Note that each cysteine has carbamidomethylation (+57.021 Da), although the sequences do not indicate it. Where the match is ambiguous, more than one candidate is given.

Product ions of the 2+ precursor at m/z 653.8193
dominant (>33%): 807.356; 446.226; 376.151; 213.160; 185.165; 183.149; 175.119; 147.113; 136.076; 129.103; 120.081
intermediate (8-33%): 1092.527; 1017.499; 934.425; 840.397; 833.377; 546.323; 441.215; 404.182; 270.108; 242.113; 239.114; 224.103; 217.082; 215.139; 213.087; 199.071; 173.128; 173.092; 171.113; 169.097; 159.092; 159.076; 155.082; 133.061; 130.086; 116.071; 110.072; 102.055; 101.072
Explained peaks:
m/z 147.113: y1 +K
m/z 446.226: y4 +PSD
m/z 833.377: y8
m/z 934.425: y9 +T
m/z 173.092: b2 +AT
m/z 129.103: y1-H2O
m/z 130.086: y1-NH3
m/z 155.082: b2-H2O
m/z 242.113: b3-H2O
m/z 159.092: immonium W
Best match: ATSITGGSWPSDK (confidence 0.90)
Modified residues: none
Chemical formula: C56H87N15O21
Cleavages seen: 5 of 12
Protein: phosphatidyl-N-methylethanolamine N-methyltransferase (PANT1444_LOCUS20514, A0A7S0NFJ8)
Position in protein: 67-79
Precursor neutral mass: 1305.624 Da

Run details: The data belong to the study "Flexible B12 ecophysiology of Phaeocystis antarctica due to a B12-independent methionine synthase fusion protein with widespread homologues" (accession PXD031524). organism=Phaeocystis antarctica. The study examines how the Antarctic haptophyte Phaeocystis antarctica responds to a matrix of iron and vitamin B12 conditions, testing whether it requires B12. Cultures were analysed by label-free shotgun proteomics with proteogenomics, which detected a B12-independent methionine synthase fusion protein (MetE-fusion). Digestion: trypsin. Analysis was carried out on Q Exactive.